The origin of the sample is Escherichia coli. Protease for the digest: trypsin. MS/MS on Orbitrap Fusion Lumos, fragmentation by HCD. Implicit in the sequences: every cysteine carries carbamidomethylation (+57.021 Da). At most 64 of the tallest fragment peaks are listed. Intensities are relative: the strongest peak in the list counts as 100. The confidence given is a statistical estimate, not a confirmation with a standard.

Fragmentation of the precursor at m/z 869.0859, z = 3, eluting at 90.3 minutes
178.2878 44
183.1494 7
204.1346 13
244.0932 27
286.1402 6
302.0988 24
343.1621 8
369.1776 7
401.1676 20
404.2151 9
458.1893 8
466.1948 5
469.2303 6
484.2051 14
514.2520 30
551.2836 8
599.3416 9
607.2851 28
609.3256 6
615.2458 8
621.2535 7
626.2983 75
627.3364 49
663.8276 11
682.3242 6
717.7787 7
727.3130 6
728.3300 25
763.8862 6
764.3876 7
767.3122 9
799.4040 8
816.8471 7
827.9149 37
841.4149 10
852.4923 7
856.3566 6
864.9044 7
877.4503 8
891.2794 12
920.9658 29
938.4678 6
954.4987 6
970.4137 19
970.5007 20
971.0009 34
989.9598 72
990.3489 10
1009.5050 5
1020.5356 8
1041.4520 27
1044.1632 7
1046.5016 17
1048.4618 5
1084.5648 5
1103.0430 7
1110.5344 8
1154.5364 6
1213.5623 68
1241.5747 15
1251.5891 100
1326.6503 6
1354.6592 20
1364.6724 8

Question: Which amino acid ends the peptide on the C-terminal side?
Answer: The residue is lysine (K).

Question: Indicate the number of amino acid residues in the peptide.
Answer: 24 residues in total.

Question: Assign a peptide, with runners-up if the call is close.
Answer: DGEVLLPAAEDMLPIACQMFAEGK, very strong

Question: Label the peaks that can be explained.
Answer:
- 204.1346: y2
- 404.2151: y4
- 551.2836: y5
- 682.3242: y6
- 970.4137: y8
- 1041.4520: y9
- 1154.5364: y10
- 1251.5891: y11
- 626.2983: y11^2
- 1364.6724: y12
- 989.9598: y18^2
- 1046.5016: y19^2
- 1103.0430: y20^2
- 302.0988: b3
- 401.1676: b4
- 514.2520: b5
- 627.3364: b6
- 1110.5344: b11
- 1241.5747: b12
- 1354.6592: b13
- 609.3256: b6-H2O
- 599.3416: a6
- 286.1402: internal GEV
- 369.1776: internal PAAE
- 484.2051: internal PAAED
- 615.2458: internal PAAEDM

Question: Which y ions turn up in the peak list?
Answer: y2, y4, y5, y6, y8, y9, y10, y11, y12, y18, y19 and y20.

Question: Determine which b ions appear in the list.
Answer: b3, b4, b5, b6, b11, b12 and b13.

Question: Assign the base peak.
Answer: It is y11 at m/z 1251.5891: the last 11 residues (PIACQMFAEGK), charge 1+.